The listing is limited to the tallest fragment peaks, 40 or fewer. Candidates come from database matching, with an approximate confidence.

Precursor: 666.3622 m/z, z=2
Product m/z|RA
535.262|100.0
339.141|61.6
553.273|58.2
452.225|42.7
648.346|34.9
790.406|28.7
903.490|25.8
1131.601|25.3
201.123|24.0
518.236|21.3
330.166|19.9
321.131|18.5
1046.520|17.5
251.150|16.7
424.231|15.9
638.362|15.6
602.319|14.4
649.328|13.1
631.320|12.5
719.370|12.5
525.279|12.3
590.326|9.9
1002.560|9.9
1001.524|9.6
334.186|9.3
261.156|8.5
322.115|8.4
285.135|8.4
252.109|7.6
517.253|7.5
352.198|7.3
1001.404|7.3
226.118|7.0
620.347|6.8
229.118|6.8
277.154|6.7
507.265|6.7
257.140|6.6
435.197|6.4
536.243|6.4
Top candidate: TVEVLAEAESKR (99%)
Modified residues: none
Chemical formula: C56H98N16O21
Mass error: +0.5 ppm
Bonds covered: 6 of 11
Residues the ladder does not order: T1-V2, A8-R12
Peak assignments:
* 201.12 = b2
* 330.17 = b3
* 590.33 = y5
* 719.37 = y6
* 790.41 = y7
* 903.49 = y8
* 1002.56 = y9
* 1131.60 = y10

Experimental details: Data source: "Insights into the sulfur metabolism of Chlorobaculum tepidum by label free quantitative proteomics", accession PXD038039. Source species: Chlorobaculum tepidum TLS. Sample conditions: material: whole cell lysate; time: 20 hours post incubation. Enzymatic digestion was performed using trypsin. How were the ions fragmented? By HCD.